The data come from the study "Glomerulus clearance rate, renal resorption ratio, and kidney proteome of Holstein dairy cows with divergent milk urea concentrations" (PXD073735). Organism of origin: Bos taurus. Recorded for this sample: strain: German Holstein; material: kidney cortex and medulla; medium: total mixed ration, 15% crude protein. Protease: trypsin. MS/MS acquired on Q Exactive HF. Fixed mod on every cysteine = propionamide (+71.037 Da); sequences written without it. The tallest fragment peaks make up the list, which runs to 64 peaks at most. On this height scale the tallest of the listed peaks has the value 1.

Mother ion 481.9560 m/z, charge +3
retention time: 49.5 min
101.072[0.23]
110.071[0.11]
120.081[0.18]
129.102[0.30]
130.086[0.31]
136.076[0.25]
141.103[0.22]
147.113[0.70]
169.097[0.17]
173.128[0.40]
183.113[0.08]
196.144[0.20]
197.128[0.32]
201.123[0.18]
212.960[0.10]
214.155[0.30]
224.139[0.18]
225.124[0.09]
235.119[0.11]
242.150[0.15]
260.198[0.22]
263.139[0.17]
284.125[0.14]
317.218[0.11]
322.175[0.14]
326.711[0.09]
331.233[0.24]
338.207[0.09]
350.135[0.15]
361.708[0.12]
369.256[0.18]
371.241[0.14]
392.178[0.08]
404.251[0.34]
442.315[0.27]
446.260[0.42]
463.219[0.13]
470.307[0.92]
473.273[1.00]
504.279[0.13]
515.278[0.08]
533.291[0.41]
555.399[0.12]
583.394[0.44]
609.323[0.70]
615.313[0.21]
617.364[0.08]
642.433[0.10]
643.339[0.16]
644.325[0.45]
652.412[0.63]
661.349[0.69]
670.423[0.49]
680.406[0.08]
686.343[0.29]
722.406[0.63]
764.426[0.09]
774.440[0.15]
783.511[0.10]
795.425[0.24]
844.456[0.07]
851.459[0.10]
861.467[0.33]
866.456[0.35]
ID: RLTVLSLQESGLK (0.99)
Elemental formula: C63H114N18O20 | Monoisotopic mass: 1442.8457 Da | Matched intensity: 50% | Cleavages seen: 10 of 12 | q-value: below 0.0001 | Organism: Bos taurus | Stretches of unproven order: R1-T3
What each peak is:
470.307 → b4
147.113 → y1
661.349 → y6
652.412 → b6-18
670.423 → b6
644.325 → y6-17
583.394 → b5
533.291 → y5
404.251 → y4
861.467 → y8
130.086 → y1-17
214.155 → internal LQ-28
129.102 → y1-18
442.315 → a4
101.072 → imm. Q
260.198 → y2
643.339 → y6-18
774.440 → y7
242.150 → internal LQ
371.241 → b3
322.175 → y6-18(2+)
555.399 → a5
317.218 → y3
783.511 → b7
642.433 → a6
326.711 → b6-18(2+)
515.278 → y5-18
Another precursor seems to contribute: LSFISVGNK (2+), giving b2 201.123, y5 504.279, y6 617.364, y7 764.426, y8 851.459